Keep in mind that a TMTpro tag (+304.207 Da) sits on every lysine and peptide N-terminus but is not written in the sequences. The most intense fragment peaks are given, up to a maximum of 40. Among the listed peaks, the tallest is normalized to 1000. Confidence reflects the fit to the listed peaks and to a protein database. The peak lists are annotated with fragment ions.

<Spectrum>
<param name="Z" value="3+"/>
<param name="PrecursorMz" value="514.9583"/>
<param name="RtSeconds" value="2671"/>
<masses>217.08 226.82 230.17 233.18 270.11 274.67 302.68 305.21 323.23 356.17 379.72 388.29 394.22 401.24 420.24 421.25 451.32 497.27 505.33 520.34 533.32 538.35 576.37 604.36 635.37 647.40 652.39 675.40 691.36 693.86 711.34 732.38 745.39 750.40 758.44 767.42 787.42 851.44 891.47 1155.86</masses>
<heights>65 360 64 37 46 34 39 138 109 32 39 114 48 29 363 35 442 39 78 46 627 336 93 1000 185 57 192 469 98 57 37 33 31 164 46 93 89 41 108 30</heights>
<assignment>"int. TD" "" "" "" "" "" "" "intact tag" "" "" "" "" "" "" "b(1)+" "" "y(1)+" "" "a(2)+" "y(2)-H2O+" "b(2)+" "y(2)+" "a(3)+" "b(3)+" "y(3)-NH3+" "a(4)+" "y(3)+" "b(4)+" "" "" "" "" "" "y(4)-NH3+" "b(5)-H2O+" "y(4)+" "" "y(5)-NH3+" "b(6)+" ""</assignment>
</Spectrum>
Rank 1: DLAATDNSK
Reliability: 0.99
Other possibilities: none
Molecular formula: C53[13C]14H113N13[15N]4O23; Theoretical neutral mass: 1541.8546 Da; Intensity explained: 76%; Backbone bonds with an ion: 8 of 8; Protein match: Uncharacterized protein (Bd0149, Q6MRD8); Protein positions: 223-231; Stretches of unproven order: none

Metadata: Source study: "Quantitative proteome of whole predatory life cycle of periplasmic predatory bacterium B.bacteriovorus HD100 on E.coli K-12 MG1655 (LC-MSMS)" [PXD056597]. Organism of origin: Bdellovibrio bacteriovorus HD100. Experimental condition: strain: HD100 and K-12 MG1655; material: cell pellet; genotype: wild type; medium: Ca/HEPES buffer. Proteolytic enzyme: trypsin. MS/MS acquired on Orbitrap Fusion Lumos.